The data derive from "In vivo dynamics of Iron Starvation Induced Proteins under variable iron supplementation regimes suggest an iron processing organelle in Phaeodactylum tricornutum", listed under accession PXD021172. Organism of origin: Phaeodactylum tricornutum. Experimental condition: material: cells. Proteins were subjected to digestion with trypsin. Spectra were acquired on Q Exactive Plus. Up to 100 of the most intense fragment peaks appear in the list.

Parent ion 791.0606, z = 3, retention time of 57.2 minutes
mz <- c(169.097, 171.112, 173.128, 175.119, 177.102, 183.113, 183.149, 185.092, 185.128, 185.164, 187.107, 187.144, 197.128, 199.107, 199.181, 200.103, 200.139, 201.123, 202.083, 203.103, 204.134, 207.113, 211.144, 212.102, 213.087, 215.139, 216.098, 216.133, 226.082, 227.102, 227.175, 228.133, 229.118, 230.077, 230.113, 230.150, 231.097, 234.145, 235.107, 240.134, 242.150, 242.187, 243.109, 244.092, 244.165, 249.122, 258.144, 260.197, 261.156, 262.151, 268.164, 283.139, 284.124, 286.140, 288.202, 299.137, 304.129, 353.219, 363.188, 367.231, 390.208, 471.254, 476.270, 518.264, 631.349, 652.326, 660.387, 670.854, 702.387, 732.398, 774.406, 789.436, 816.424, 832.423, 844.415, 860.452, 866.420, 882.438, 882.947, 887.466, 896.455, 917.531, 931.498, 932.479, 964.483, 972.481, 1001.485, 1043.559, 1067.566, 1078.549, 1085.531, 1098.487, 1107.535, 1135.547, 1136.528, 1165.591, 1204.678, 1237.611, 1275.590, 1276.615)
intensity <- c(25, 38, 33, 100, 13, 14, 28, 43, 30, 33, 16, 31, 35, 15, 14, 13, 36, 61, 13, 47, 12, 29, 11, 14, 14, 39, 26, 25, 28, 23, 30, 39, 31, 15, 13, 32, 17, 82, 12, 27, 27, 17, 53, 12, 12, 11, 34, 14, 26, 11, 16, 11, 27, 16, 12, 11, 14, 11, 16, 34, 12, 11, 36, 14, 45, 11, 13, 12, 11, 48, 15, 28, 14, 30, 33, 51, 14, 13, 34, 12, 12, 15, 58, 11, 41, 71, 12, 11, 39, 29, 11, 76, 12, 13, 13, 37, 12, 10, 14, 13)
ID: SVSDRDLAQYASFAQTLQQSR - 99%
Modifications: none
Mass error: +1.5 ppm
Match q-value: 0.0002
Protein: Cell division cycle protein 48 (hCdc48, B5Y3R0)
Taxon: Phaeodactylum tricornutum
Residues whose order the peaks leave open: S1-V2, S3-A8
Explained peaks:
  175.119 y1+
  262.151 y2+
  390.208 y3+
  518.264 y4+
  631.349 y5+
  732.398 y6+
  860.452 y7+
  931.498 y8+
  1078.549 y9+
  1165.591 y10+
  187.107 b2+
  844.415 b8+
  972.481 b9+
  1135.547 b10+
  169.097 b2-H2O+
  1275.590 b12-H2O+
  816.424 a8+
  1107.535 a10+
  471.254 internal QTLQ